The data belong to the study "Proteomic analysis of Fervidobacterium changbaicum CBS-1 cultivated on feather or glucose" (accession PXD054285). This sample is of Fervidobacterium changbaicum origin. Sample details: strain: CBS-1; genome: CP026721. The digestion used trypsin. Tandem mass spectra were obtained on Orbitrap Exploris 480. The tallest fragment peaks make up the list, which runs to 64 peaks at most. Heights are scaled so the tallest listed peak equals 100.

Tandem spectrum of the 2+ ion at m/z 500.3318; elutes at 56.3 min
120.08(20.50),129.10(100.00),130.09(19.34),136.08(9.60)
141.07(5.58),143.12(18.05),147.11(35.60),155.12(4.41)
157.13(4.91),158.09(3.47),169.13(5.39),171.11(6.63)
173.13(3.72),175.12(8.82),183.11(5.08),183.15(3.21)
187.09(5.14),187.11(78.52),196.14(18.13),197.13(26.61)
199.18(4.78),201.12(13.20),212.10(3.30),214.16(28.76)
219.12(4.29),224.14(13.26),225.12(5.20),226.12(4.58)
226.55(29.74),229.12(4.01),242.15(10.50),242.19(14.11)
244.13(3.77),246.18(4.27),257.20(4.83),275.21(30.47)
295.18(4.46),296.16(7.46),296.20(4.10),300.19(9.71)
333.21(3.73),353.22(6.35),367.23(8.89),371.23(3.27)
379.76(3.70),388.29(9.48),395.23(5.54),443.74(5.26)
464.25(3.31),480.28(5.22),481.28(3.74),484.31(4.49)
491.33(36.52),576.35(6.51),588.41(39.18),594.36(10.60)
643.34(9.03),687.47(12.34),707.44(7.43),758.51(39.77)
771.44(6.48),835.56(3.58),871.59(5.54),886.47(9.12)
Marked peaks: 129.10 is y(1)-H2O, 130.09 is y(1)-NH3, 147.11 is y(1), 214.16 is a(2), 224.14 is b(2)-H2O, 225.12 is b(2)-NH3, 242.15 is b(2), 257.20 is y(2)-H2O, 275.21 is y(2), 295.18 is b(3)-H2O, 296.16 is b(3)-NH3, 300.19 is int. VSL, 371.23 is int. LAVS, 379.76 is y(7)(2+), 388.29 is y(3), 395.23 is b(4)-NH3, 481.28 is b(5)-H2O, 491.33 is p-H2O(2+), 588.41 is y(5), 594.36 is b(6)-H2O, 687.47 is y(6), 707.44 is b(7)-H2O, 758.51 is y(7), 871.59 is y(8)
First choice: QLAVSLLKK (99%)
PTMs: none
Chemical formula: C46H86N12O12
Bonds covered: 7 of 8
Source protein: ABC transporter substrate-binding protein (CBS1_04840, A0ABX5QRL8)
Organism: Fervidobacterium changbaicum
Neutral mass: 998.649 Da